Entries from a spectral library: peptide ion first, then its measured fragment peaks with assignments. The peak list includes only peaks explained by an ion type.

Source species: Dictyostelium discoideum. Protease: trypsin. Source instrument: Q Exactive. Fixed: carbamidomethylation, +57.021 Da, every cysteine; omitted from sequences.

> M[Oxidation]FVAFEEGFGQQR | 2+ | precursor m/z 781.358
120.081 30 immonium F
267.114 62 a2
295.111 64 b2
330.180 37 b3-CH4SO
394.180 94 b3
692.350 39 y6
821.390 34 y7
950.427 64 y8
1097.503 86 y9
1168.531 100 y10
1267.599 46 y11
P(correct): 99%

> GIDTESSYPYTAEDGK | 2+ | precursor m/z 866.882
129.102 3 y1-H2O
136.075 4 immonium Y
143.118 32 a2
171.112 14 b2
189.087 8 internal DT-CO
199.071 9 internal DT-H2O
203.102 3 internal TE-CO
204.134 10 y2
213.087 4 internal TE-H2O
217.082 18 internal DT
231.097 8 internal TE
233.129 4 internal YP-CO
261.123 4 internal YP
286.139 13 b3
300.118 3 internal TES-H2O
318.128 4 internal TES
319.161 11 y3
328.113 11 internal DTE-H2O
344.159 4 internal PYT-H2O
346.124 6 internal DTE
362.171 5 internal PYT
369.178 8 b4-H2O
387.189 9 b4
430.194 5 y4-H2O
433.156 2 internal DTES
448.203 12 y4
498.218 8 b5-H2O
516.231 4 b5
519.239 20 y5
562.250 7 internal PYTAE
585.251 4 b6-H2O
603.261 3 b6
620.287 21 y6
672.281 3 b7-H2O
677.275 16 internal PYTAED
783.350 6 y7
835.349 2 b8-H2O
862.393 11 y8-H2O
863.383 4 y8-NH3
880.403 100 y8
1043.465 21 y9
1130.496 15 y10
1199.521 4 y11-H2O
1217.530 29 y11
1328.549 3 y12-H2O
1346.572 8 y12
1562.642 3 y14
P(correct): 99%

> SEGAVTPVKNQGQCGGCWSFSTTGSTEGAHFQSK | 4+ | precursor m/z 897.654
274.102 100 b3
317.145 39 a4
325.224 16 internal PVK
327.129 29 b4-H2O
329.182 21 internal GAVT
345.138 94 b4
345.177 12 y3-NH3
416.214 39 a5
426.197 26 b5-H2O
444.206 45 b5
509.274 30 y4
527.245 26 b6-H2O
625.297 19 y12(2+)
646.328 35 y5
717.366 19 y6
719.334 33 y14(2+)
774.386 56 y7
836.396 17 y16(2+)
903.433 22 y8
1004.485 30 y9
1015.121 24 y28(3+)
1066.467 19 y20(2+)
1091.514 24 y10
1148.530 80 y11
1249.569 44 y12
1350.625 43 y13
1437.646 64 y14
1438.675 40 b14-H2O
1439.653 23 b14-NH3
1671.755 33 y16
P(correct): 99%